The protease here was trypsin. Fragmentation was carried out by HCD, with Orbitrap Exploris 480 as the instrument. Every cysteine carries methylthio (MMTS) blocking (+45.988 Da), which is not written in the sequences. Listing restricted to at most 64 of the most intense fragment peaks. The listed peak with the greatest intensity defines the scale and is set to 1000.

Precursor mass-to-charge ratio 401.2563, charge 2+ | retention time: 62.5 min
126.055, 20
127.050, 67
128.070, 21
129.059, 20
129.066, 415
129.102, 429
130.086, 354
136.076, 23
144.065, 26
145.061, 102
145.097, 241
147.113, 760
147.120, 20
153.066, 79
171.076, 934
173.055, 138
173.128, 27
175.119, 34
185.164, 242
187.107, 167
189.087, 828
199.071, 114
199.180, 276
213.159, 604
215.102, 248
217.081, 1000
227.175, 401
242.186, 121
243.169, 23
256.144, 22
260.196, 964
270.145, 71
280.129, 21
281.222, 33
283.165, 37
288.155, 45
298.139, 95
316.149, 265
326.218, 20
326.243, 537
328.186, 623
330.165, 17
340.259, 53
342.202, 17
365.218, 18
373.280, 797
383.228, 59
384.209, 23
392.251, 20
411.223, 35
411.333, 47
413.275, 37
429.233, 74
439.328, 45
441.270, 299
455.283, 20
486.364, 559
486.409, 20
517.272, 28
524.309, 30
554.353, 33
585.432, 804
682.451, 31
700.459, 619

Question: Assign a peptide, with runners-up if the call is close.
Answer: TDVILLK
Confidence: 99%
Alternative assignments: none close

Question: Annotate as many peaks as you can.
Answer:
y(1): 147.11
y(2): 260.20
y(3): 373.28
y(4): 486.36
y(5): 585.43
y(6): 700.46
b(2): 217.08
b(3): 316.15
b(4): 429.23
y(1)-H2O: 129.10
y(1)-NH3: 130.09
y(2)-H2O: 242.19
y(2)-NH3: 243.17
y(6)-H2O: 682.45
b(2)-H2O: 199.07
b(3)-H2O: 298.14
b(4)-H2O: 411.22
b(5)-H2O: 524.31
a(2): 189.09
a(3): 288.16
prec-H2O^2: 392.25
int(VI-CO): 185.16
int(DV-CO): 187.11
int(IL-CO): 199.18
int(VI): 213.16
int(DV): 215.10
int(IL): 227.18
int(VIL): 326.24
int(DVI): 328.19
int(ILL): 340.26
int(VILL): 439.33
int(DVIL): 441.27